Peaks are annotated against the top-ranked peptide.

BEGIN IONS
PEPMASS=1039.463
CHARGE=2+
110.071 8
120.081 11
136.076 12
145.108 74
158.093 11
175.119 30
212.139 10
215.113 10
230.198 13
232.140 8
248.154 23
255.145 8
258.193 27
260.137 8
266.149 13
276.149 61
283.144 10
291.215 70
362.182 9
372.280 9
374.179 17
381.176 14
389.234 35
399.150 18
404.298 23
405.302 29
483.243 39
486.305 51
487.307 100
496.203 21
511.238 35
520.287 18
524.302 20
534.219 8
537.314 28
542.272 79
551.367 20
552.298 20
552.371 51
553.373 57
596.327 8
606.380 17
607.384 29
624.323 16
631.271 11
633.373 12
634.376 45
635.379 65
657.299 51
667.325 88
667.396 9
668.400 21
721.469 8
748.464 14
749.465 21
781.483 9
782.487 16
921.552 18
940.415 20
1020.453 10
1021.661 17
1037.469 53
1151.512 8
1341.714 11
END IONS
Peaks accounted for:
F immonium	120.081
Y immonium	136.076
tag ion	145.108
y1-NH3	158.093
y1	175.119
y2-NH3	215.113
y2	232.140
a1	248.154
internal PPA	266.149
b1	276.149
y3-NH3	362.182
internal PPAD	381.176
b2	389.234
internal PADD	399.150
internal PPADD	496.203
a3	524.302
y4	542.272
b3	552.298
y5	657.299
b4	667.325
y8	940.415
y9	1037.469
y10	1151.512
Possible sequences:
1. (+144.10)-MLYDMENPPADDYFGR (confident, 99%)
Modifications: an iTRAQ 4-plex tag on the N-terminus; Share of listed intensity explained: 41%; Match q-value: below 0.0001; Source protein: Lipoma-preferred partner homolog (Lpp, Q8BFW7); Residues: 401-416; Protein's organism: Mus musculus; Precursor neutral mass: 2076.911 Da; Order not fixed by the main ion series: M5-E6, P9-D11, Y13-F14

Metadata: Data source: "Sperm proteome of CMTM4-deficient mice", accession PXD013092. The sample is from Mus musculus. Conditions of this sample: material: sperm; itraq mix: Cmtm4 knockout and wild type. Digestion of the proteins employed trypsin. Instrument for these spectra: Q Exactive.